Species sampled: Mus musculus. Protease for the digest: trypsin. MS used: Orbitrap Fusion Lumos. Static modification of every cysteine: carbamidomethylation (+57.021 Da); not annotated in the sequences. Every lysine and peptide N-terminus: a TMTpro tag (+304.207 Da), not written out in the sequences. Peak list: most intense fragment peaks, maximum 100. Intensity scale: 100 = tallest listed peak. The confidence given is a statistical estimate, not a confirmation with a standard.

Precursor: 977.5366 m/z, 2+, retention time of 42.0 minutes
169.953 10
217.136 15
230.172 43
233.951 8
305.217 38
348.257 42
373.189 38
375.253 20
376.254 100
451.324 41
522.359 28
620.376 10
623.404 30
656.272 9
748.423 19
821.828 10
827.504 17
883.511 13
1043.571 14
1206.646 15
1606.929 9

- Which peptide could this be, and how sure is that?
  #1 APFQYSEGFTAK: 0.99

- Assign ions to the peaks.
  y1 at 451.32, y2 at 522.36, y3 at 623.40, y5 at 827.50, y7 at 1043.57, y8 at 1206.65, b1 at 376.25, b3 at 620.38, b4 at 748.42, a1 at 348.26, int. PFQ at 373.19, cleaved tag at 305.22

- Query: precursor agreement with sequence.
  The calculated value is m/z 977.5319, and the resulting error is +4.8 ppm.